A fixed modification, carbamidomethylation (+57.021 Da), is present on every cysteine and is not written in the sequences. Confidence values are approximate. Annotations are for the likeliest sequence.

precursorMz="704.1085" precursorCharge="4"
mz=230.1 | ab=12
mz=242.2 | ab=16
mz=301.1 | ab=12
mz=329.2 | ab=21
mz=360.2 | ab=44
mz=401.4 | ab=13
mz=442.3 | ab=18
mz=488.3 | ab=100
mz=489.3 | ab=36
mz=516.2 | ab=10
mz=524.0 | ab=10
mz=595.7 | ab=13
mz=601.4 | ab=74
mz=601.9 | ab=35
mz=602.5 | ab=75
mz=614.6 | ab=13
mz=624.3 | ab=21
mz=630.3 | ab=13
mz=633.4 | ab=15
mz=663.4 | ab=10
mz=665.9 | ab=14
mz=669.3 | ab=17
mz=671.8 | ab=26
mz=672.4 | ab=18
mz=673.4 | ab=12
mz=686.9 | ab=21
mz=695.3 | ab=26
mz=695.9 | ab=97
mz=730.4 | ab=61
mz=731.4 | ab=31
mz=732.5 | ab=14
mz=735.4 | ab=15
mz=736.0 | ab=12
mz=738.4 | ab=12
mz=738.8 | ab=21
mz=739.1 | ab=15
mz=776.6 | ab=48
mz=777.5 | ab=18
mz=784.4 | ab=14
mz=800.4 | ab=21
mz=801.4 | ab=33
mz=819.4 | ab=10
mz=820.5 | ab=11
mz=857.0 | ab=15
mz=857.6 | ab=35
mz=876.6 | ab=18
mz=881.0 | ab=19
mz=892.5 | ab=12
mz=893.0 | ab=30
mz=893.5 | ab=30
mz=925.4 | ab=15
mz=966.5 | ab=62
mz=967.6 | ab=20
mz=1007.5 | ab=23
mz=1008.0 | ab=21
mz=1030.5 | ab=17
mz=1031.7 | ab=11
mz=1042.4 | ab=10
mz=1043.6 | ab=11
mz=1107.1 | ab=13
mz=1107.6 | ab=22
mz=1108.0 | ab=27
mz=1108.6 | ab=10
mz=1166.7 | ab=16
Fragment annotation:
360.2: y3 +NAR
488.3: y4 +Q
601.4: y5 +I
730.4: y6 +E
801.4: y7 +A
1030.5: y10 +GGD
819.4: b8
524.0: b11^2 +VGA
601.9: b12^2 +R
735.4: b15^2 +PGI
800.4: b16^2 +E
892.5: b18^2 +NA
1107.1: b23^2
784.4: y7-NH3
401.4: y7^2 or b8-H2O^2
857.0: b17^2 or b26^3
489.3: y4 M+1
731.4: y6 M+1
1031.7: y10 M+1
ID: GETHVPVVVGARPGIENAGGDAEIQNAR (high)
Mods: none
Elemental formula: C118H193N39O41
Monoisotopic mass: 2812.4216 Da
Error: -5.9 ppm
Share of listed intensity explained: 36%
Protein match: Fatty acid desaturase domain-containing protein (AB1Y20_015821, A0AB34K415)
Protein positions: 184-211
Residues whose order the peaks leave open: G1-V8, V9-A11, P13-I15, N17-A18, G19-D21, N26-R28

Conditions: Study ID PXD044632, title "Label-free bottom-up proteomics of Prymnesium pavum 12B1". In terms of species, the sample is from Prymnesium parvum. Bottom-up label-free proteomics of the haptophyte alga Prymnesium parvum strain 12B1, aimed at finding tryptic peptides that confirm expression of the putative giant PKZILLA polyketide synthase proteins. One cell pellet was digested and injected three times as technical replicates. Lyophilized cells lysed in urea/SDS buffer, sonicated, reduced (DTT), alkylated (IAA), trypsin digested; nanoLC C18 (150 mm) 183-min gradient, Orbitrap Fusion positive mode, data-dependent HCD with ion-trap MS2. Recorded for this sample: strain: 12B1; material: lyophilized cell pellet; extract: tryptic peptides (urea/SDS lysate). Enzyme: trypsin. Measured on Orbitrap Fusion (CID). MS2 resolution: low (0.5 m/z tolerance).